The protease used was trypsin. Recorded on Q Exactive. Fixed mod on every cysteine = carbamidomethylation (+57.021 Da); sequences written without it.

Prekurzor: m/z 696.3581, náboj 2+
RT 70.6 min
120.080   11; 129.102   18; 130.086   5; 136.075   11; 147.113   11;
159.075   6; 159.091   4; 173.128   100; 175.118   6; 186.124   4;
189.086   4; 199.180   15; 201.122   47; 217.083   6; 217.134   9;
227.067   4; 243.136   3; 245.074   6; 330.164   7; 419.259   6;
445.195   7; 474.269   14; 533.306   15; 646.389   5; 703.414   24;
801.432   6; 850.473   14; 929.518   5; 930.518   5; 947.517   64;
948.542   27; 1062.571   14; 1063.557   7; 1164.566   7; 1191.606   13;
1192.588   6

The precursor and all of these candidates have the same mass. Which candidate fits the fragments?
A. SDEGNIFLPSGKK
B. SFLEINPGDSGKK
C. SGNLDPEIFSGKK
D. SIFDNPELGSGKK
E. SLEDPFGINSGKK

Answer E: SLEDPFGINSGKK.

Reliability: very strong
Annotation: 147.113 y1 +K | 419.259 y4 +SGK | 533.306 y5 +N | 646.389 y6 +I | 703.414 y7 +G | 850.473 y8 +F | 947.517 y9 +P | 474.269 y9^2 | 1062.571 y10 +D | 1191.606 y11 +E | 201.122 b2 +SL | 330.164 b3 +E | 445.195 b4 +D | 129.102 y1-H2O | 130.086 y1-NH3 | 929.518 y9-H2O | 930.518 y9-NH3 | 173.128 a2 | 186.124 internal-GK | 243.136 internal-LE | 120.080 immonium F